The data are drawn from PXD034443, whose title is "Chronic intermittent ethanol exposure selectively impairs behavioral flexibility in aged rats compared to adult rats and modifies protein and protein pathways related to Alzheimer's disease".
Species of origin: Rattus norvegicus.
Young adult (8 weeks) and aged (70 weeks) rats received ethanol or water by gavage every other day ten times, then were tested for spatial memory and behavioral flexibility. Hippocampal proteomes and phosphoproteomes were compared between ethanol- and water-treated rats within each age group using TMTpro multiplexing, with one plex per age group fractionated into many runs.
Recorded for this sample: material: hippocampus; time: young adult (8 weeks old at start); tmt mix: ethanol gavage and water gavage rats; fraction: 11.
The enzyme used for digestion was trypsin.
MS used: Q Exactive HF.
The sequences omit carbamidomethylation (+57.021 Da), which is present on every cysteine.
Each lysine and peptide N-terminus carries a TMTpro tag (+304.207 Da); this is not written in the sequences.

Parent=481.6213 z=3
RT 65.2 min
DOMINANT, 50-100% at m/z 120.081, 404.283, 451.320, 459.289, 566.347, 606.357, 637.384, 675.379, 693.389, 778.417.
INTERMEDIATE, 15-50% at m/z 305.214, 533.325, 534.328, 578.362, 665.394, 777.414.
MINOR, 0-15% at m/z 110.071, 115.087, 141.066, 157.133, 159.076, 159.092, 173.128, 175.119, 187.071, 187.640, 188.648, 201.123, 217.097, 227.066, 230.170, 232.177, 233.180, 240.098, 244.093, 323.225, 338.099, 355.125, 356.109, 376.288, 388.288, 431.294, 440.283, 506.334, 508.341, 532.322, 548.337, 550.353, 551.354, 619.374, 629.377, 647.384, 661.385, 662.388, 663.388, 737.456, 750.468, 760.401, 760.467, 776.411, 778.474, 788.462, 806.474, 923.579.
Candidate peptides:
1) PGFSIADK 99%
Molecular formula: C54[13C]14H109N11[15N]4O18
Theoretical neutral mass: 1441.8426 Da
Precursor mass error: -0.4 ppm
Matched intensity: 63%
Taxon: Rattus norvegicus
Peak assignments: 451.32 [y1] | 566.35 [y2] | 637.38 [y3] | 750.47 [y4] | 459.29 [b2] | 606.36 [b3] | 693.39 [b4] | 806.47 [b5] | 548.34 [y2-H2O] | 619.37 [y3-H2O] | 675.38 [b4-H2O] | 788.46 [b5-H2O] | 431.29 [a2] | 578.36 [a3] | 665.39 [a4] | 778.47 [a5] | 159.08 [AD-CO internal] | 173.13 [SI-CO internal] | 187.07 [AD internal] | 201.12 [SI internal] | 120.08 [Imm-F] | 305.21 [whole tag]